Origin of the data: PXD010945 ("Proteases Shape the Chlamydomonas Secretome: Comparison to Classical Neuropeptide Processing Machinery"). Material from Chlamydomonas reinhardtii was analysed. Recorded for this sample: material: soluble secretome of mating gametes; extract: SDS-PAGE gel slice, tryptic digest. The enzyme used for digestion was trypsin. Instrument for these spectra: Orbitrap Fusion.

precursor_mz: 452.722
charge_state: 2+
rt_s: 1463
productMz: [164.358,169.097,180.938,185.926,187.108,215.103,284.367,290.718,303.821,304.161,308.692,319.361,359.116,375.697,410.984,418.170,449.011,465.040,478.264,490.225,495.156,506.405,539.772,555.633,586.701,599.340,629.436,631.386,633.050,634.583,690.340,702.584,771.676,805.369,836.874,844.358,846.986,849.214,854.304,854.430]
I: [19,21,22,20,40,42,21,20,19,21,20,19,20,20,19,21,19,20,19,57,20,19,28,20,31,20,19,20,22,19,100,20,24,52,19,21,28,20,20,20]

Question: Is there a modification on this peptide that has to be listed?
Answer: No modifications to list.

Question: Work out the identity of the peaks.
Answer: 304.161 is y2, 490.225 is y4, 690.340 is y6, 805.369 is y7, 215.103 is b2, 187.108 is a2

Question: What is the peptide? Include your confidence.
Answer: VDSLGEER
Confidence: confident

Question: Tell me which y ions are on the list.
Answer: y2, y4, y6 and y7.